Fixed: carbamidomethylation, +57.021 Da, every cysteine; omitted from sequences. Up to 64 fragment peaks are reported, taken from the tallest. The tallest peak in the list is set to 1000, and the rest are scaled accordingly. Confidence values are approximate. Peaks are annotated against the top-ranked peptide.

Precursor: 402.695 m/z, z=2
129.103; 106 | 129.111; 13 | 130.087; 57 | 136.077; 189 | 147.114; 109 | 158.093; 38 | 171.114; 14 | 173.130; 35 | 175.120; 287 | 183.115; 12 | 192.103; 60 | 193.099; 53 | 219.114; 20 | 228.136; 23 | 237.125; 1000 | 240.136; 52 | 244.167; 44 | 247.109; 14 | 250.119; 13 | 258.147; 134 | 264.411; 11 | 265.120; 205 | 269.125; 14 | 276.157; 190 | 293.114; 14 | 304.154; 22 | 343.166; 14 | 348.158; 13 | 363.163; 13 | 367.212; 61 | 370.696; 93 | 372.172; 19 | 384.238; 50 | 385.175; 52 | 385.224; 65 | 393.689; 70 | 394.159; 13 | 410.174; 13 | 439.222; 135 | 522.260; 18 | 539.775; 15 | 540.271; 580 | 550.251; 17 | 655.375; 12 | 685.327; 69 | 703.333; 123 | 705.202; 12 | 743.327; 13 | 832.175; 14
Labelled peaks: 237.125 a2; 540.271 y4; 265.120 b2; 276.157 y2; 136.077 imm Y; 439.222 y3; 258.147 y2-H2O; 703.333 y5; 147.114 y1; 129.103 y1-H2O; 393.689 prec-H2O^2; 685.327 y5-H2O; 130.087 y1-NH3; 522.260 y4-H2O; 343.166 y5-H2O^2; 247.109 b2-H2O; 293.114 YE internal; 348.158 b3-H2O
Peptide matches:
- TYTYEK [firm]
Monoisotopic mass: 803.3701 Da; Explained intensity: 72%; Bond coverage: 5 of 5; Protein match: Catenin beta-1 (CTNNB1, P35222); Location: 330-335; Measured neutral mass: 803.375 Da; Order not shown by the fragments: none

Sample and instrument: Species sampled: Homo sapiens. The peptides result from digestion with trypsin. The technique used to fragment the peptides was HCD.